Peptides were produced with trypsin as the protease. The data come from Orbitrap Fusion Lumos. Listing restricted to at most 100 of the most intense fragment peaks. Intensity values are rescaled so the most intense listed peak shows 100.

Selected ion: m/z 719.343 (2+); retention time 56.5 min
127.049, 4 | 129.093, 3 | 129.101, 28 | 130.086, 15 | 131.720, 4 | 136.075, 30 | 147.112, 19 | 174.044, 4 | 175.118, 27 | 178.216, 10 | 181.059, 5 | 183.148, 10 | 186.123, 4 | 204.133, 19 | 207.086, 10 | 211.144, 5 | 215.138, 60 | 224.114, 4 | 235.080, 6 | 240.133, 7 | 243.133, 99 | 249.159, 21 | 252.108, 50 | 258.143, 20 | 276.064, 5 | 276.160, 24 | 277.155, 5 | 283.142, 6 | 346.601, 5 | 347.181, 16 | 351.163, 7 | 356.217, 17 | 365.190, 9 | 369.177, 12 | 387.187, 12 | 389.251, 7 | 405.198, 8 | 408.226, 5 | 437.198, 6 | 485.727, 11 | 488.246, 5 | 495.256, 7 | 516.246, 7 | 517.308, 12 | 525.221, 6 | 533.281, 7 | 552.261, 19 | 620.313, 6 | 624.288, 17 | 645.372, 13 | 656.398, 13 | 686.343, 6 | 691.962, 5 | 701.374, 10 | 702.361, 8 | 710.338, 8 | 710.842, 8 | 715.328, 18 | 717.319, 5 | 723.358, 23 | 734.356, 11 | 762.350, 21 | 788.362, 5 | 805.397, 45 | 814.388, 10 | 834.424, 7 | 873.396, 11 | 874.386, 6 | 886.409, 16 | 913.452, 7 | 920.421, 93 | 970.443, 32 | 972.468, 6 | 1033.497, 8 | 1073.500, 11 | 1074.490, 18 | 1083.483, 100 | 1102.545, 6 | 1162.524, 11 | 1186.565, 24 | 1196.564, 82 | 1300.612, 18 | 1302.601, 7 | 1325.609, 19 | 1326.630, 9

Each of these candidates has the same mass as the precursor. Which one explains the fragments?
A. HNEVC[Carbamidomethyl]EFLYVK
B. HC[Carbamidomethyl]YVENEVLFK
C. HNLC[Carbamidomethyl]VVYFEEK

C
Matched b and y ions stand at 4 for A, 2 for B and 18 for C.

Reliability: high, 99%
Ion assignments:
- b2, 252.108
- Y immonium, 136.075
- y1-H2O, 129.101
- y2, 276.160
- y9, 1186.565
- b6, 723.358
- y2-H2O, 258.143
- y1, 147.112
- y4, 552.261
- y5, 715.328
- y10, 1300.612
- b5, 624.288
- b7, 886.409
- b3-H2O, 347.181
- y1-NH3, 130.086
- y3-H2O, 387.187
- y8, 1073.500
- b9, 1162.524
- y6, 814.388
- b3, 365.190
- y3, 405.198
- b8, 1033.497
- precursor-NH3 2+, 710.842
- precursor-H2O 2+, 710.338
- y7, 913.452
- b2-NH3, 235.080
- b4, 525.221
- a2, 224.114